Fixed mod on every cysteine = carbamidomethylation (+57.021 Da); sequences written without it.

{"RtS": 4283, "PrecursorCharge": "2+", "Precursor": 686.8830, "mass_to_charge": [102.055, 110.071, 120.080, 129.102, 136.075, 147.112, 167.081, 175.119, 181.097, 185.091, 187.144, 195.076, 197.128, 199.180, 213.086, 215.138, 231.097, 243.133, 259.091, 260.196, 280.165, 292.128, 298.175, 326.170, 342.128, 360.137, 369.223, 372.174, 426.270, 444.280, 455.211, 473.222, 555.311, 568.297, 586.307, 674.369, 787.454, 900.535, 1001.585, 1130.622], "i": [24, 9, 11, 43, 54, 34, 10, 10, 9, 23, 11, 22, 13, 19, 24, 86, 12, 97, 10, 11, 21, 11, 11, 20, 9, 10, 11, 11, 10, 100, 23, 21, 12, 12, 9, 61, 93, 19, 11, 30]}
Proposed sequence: IEETILTEPSLK
Estimated probability: 0.99
Formula: C61H105N13O22; Explained intensity: 81%; Bond coverage: 8 of 11
Peak identities:
147.112 y1
260.196 y2
444.280 y4
674.369 y6
787.454 y7
900.535 y8
1001.585 y9
1130.622 y10
243.133 b2
372.174 b3
473.222 b4
586.307 b5
129.102 y1-H2O
426.270 y4-H2O
555.311 y5-H2O
455.211 b4-H2O
568.297 b5-H2O
215.138 a2
167.081 int PS-H2O
185.091 int PS
213.086 int ET-H2O
231.097 int ET
259.091 int EE
280.165 int PSL-H2O
298.175 int PSL
342.128 int EET-H2O
360.137 int EET
102.055 E immonium

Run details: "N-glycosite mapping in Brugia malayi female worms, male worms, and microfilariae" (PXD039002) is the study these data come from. The sample was taken from Brugia malayi. The proteins underwent trypsin digestion. The fragmentation method was HCD, and the measurements were made on Q Exactive.